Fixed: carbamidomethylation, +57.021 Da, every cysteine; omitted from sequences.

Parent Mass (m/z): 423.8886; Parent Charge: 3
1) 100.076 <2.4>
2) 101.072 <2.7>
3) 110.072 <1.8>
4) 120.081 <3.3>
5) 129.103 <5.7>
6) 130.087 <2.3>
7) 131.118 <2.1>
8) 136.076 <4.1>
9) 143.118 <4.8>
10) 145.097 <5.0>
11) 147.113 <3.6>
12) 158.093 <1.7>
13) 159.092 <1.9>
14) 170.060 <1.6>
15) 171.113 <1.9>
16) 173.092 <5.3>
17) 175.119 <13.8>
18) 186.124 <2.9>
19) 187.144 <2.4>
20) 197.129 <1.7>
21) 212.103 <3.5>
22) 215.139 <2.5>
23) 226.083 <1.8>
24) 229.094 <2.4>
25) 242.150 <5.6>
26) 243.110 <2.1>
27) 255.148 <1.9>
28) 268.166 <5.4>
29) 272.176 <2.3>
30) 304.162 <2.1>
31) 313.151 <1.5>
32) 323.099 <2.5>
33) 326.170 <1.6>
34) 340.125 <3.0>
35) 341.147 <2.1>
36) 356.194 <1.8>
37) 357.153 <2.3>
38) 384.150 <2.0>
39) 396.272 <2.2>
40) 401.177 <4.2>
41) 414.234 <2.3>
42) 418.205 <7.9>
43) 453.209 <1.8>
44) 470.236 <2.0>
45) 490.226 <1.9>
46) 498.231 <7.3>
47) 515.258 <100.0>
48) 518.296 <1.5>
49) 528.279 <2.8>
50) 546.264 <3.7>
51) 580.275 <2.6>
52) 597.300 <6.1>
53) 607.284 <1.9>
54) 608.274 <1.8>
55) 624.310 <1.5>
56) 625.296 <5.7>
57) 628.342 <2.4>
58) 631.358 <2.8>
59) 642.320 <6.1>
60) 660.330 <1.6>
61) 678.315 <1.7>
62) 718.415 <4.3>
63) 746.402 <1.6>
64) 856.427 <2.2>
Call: ATLQNNLPNER
Confidence: almost certain, 99%
Formula: C52H88N18O19; Calculated mass: 1268.6473 Da; Share of listed intensity explained: 70%; Bonds covered: 8 of 10; Protein match: Glyceraldehyde-3-phosphate dehydrogenase, glycosomal (P22512); Location: 314-324; Organism: Trypanosoma brucei; Observed mass: 1268.644 Da
Peak labels:
  101.072 imm(Q)
  145.097 a2
  158.093 y1-17
  173.092 b2
  175.119 y1
  187.144 internal TL-28
  197.129 internal TL-18
  212.103 internal PN
  215.139 internal TL
  229.094 internal NN
  242.150 internal LQ
  243.110 internal QN
  268.166 b3-18
  304.162 y2
  341.147 internal PNE
  356.194 internal LQN
  357.153 internal QNN
  401.177 y3-17
  414.234 b4
  418.205 y3
  470.236 internal LQNN
  498.231 y4-17
  515.258 y4
  528.279 b5
  624.310 b6-18
  625.296 b6-17
  628.342 y5
  642.320 b6
  856.427 y7

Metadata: Sample: Trypanosoma brucei. Sample conditions: material: cells; time: bloodstream form. The protease used was trypsin. Spectra from Q Exactive. Charge deconvolution was applied to those fragments whose charge was readable.